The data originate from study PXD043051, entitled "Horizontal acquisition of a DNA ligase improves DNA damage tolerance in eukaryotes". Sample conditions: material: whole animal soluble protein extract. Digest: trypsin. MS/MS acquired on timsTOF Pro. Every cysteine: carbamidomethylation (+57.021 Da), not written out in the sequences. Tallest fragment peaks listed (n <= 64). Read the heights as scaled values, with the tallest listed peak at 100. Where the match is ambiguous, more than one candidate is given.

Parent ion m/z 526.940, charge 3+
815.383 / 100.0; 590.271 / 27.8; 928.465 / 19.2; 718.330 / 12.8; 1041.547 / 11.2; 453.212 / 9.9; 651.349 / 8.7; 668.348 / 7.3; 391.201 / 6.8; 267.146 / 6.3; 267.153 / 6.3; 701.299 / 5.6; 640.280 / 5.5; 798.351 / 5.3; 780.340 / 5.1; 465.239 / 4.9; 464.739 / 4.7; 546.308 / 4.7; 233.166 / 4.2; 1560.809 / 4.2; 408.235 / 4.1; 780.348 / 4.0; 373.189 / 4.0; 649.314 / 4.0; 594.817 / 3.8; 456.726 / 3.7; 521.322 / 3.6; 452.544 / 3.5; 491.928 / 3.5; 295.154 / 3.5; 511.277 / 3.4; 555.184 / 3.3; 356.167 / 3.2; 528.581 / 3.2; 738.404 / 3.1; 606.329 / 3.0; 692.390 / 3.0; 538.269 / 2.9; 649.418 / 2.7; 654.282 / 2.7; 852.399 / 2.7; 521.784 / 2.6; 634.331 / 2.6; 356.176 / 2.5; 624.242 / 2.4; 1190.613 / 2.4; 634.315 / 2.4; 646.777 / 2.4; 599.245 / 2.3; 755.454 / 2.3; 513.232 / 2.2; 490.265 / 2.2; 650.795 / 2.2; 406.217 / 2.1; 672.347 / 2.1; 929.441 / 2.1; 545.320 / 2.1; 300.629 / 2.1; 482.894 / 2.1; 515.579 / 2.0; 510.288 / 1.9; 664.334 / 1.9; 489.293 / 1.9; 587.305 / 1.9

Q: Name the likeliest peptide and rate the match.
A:
  DKFFILPQHYDR (0.99)

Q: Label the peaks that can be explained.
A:
453.212 y3
590.271 y4
718.330 y5
815.383 y6
928.465 y7
464.739 y7 2+
1041.547 y8
594.817 y9 2+
668.348 y10 2+
391.201 b3
538.269 b4
651.349 b5
701.299 y5-NH3
798.351 y6-NH3
373.189 b3-H2O
634.331 b5-NH3
465.239 y7 2+ 13C

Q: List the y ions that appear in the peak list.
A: y3, y4, y5, y6, y7, y8, y9 and y10.